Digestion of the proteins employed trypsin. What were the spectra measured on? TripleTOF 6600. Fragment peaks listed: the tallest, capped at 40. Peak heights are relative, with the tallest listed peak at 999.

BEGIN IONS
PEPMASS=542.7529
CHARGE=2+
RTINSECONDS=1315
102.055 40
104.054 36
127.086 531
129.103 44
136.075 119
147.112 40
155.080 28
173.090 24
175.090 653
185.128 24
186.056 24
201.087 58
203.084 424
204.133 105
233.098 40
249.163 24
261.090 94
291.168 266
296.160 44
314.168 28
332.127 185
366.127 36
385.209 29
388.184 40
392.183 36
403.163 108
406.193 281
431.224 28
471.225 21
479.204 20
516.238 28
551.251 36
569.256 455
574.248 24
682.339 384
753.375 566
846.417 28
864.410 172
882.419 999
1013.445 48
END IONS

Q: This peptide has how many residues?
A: Length: 10 residues.

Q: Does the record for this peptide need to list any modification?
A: No, there is none to report.

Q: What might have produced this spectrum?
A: AMEALYDSGK (confident, 99%)

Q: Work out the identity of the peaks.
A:
* 102.055 = E immonium
* 104.054 = M immonium
* 129.103 = y1-H2O
* 136.075 = Y immonium
* 147.112 = y1
* 173.090 = int. EA-CO
* 175.090 = a2
* 185.128 = int. AL
* 201.087 = int. EA
* 203.084 = b2
* 204.133 = y2
* 261.090 = int. ME
* 291.168 = y3
* 296.160 = int. EAL-H2O
* 314.168 = int. EAL
* 332.127 = b3
* 366.127 = int. YDS
* 388.184 = y4-H2O
* 392.183 = int. LYD
* 403.163 = b4
* 406.193 = y4
* 551.251 = y5-H2O
* 569.256 = y5
* 682.339 = y6
* 753.375 = y7
* 864.410 = y8-H2O
* 882.419 = y8

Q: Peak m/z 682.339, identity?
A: Assignment for m/z 682.339: y6, i.e. the last 6 residues (LYDSGK), charge 1+.

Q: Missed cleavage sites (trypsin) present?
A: No missed sites.

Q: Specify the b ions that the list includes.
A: b2, b3 and b4.

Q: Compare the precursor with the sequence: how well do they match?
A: We calculate m/z 542.7526, so the error is +0.5 ppm.